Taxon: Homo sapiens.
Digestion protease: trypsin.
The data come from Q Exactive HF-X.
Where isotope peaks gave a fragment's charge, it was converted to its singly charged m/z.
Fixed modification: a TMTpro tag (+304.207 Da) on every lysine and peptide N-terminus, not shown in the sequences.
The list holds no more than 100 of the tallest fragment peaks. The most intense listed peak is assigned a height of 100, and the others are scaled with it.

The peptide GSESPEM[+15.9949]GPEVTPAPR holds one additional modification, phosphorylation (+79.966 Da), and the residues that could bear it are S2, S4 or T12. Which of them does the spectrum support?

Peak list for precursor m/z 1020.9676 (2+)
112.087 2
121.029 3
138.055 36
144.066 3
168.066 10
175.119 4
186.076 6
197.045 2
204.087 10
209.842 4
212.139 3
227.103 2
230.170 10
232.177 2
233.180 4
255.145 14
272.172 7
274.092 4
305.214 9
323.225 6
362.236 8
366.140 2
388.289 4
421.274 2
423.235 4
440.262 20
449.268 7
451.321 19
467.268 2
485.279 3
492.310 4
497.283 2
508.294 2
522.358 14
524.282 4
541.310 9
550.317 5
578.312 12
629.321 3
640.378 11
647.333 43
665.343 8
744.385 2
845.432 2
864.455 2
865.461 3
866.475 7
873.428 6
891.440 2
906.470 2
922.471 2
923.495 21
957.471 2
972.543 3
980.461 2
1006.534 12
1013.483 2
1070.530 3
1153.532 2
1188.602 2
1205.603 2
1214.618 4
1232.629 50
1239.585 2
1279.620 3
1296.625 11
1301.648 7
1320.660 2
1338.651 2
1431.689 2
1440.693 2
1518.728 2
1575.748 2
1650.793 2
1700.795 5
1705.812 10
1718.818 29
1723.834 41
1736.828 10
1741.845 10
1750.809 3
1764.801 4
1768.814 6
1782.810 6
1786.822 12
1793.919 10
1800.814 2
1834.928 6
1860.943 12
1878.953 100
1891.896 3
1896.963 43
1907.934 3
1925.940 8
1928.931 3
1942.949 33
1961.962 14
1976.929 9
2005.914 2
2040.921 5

Ion(s) b2 at 449.268 and b3 at 578.312: match for S4, no match for S2. The signal assigned to y6 at 640.378, y9 at 923.495 and y12 at 1296.625 is compatible with S4 and not with T12. The residue carrying it is S4: GSES[+79.9663]PEM[+15.9949]GPEVTPAPR.

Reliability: 99%
Peak identities: 112.087 immonium R-17, 175.119 y1, 255.145 y2-17, 272.172 y2, 305.214 tag ion, 362.236 b1, 421.274 a2, 423.235 y4-17, 440.262 y4, 449.268 b2, 524.282 y5-17, 541.310 y5, 550.317 a3, 578.312 b3, 640.378 y6, 647.333 b4-98, 744.385 b5-98, 866.475 y8, 873.428 b6-98, 906.470 y9-17, 923.495 y9, 1006.534 y10-64, 1070.530 y10, 1232.629 y12-64, 1296.625 y12, 2040.921 parent